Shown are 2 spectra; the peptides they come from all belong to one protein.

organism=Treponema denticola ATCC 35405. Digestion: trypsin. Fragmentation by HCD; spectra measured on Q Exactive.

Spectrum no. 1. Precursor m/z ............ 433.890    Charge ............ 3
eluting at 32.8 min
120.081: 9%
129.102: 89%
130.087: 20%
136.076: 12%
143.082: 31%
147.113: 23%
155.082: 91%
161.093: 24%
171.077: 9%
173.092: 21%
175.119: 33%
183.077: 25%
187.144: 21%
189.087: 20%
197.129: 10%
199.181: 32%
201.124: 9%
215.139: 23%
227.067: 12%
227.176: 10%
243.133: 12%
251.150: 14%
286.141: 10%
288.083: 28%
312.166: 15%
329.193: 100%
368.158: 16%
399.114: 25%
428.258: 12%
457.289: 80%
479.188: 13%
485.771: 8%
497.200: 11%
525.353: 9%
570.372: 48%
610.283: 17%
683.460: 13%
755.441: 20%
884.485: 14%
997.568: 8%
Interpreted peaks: 175.119 [y1] | 329.193 [y3] | 457.289 [y4] | 570.372 [y5] | 683.460 [y6] | 428.258 [y8²⁺] | 485.771 [y9²⁺] | 312.166 [y3-NH3] | 183.077 [b2-H2O] | 173.092 [a2] | 286.141 [int. GDL] | 288.083 [int. DGD]
Top candidate: EAEDGDLIKPGR (confidence 0.99)

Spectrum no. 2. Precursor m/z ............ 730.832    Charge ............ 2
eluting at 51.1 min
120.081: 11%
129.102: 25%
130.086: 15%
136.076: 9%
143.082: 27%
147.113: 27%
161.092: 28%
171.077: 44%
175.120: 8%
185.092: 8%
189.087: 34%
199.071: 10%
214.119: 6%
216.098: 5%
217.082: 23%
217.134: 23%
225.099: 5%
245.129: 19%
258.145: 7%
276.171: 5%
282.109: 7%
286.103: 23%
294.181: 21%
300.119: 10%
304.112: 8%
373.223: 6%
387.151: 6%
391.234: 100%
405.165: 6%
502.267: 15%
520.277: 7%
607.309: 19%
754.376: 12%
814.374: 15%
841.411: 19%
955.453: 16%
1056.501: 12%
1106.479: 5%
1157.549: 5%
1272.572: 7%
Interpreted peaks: 147.113 [y1] | 294.181 [y2] | 391.234 [y3] | 520.277 [y4] | 607.309 [y5] | 754.376 [y6] | 841.411 [y7] | 955.453 [y8] | 1056.501 [y9] | 1157.549 [y10] | 1272.572 [y11] | 189.087 [b2] | 304.112 [b3] | 405.165 [b4] | 129.102 [y1-H2O] | 130.086 [y1-NH3] | 276.171 [y2-H2O] | 373.223 [y3-H2O] | 502.267 [y4-H2O] | 171.077 [b2-H2O] | 286.103 [b3-H2O] | 387.151 [b4-H2O] | 161.092 [a2] | 199.071 [int. TD-H2O] | 216.098 [int. TN] | 217.082 [int. TD] | 217.134 [int. PF-CO] | 245.129 [int. PF] | 120.081 [Imm-F]
Top candidate: STDTTNSFSEPFK (confidence 0.99)

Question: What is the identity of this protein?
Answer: Protein-glutamate methylesterase/protein-glutamine glutaminase (cheB, P62646).

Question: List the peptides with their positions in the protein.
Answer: STDTTNSFSEPFK (143-155), EAEDGDLIKPGR (240-251).

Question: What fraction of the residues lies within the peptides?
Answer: The peptides cover 25 of the 372 residues, i.e. 7%.